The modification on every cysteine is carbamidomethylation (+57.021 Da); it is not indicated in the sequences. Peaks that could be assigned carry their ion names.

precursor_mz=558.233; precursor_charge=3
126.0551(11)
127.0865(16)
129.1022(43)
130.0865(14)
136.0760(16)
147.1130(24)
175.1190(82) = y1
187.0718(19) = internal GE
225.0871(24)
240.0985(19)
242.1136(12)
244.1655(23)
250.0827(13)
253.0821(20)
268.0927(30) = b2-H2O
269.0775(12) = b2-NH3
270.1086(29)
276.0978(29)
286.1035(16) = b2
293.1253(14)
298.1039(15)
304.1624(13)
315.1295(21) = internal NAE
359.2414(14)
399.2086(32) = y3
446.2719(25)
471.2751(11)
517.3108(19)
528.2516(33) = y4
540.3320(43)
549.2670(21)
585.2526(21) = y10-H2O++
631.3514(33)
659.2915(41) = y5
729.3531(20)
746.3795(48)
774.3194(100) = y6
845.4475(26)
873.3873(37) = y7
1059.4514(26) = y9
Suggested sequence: [Acetyl]-ENAEQGEVDMESHR
Probability: 0.99
Not ruled out: nothing close
PTMs: acetylation on the N-terminus | Elemental formula: C65H101N21O29S | Matched intensity: 44% | Cleavages seen: 8 of 13 | From protein: CD99 antigen (CD99, P14209) | Position in protein: 157-170 | Measured neutral mass: 1671.677 Da

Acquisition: Sample origin: Homo sapiens. Experimental condition: clinical group: histologically normal; time: adult; material: testis; extract: SDS-PAGE gel protein fractionation; method: gel fractionation, LTQ Orbitrap Elite; fraction: 20. Protein digestion was performed with trypsin. The fragments were produced by HCD.